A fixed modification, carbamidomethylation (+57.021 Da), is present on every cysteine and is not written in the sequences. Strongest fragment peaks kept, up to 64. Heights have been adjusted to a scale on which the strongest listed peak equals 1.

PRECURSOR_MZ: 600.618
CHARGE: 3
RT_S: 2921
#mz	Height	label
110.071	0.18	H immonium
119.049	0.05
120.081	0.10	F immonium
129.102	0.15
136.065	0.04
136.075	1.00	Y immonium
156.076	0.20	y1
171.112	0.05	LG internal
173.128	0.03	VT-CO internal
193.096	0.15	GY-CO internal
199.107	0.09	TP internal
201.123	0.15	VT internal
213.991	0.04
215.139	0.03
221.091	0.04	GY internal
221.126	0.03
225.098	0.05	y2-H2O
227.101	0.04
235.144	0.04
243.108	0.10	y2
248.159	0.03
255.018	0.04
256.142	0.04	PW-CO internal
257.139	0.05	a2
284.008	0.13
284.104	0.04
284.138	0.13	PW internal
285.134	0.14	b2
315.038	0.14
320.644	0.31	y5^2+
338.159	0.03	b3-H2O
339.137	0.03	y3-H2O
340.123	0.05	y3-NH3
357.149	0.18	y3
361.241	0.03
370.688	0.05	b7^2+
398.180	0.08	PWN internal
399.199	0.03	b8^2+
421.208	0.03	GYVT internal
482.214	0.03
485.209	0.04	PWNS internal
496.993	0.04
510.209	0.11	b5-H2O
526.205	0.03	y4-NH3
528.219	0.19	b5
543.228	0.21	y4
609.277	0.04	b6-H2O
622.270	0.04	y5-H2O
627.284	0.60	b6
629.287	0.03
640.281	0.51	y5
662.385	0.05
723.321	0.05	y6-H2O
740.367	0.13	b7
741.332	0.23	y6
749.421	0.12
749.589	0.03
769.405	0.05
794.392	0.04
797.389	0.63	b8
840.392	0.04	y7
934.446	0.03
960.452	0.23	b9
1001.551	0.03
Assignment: HFAGDVLGYVTPWNSH, probability 99%
Mods: none; Formula: C84H114N22O23; Share of listed intensity explained: 83%; Bond coverage: 12 of 15; Source protein: Chitinase domain-containing protein 1 (CHID1, Q9BWS9); Position in protein: 76-91; Measured neutral mass: 1798.832 Da; Residues the ladder does not order: H1-F2, A3-D5

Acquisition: Sample species: Homo sapiens. Fragmented by HCD.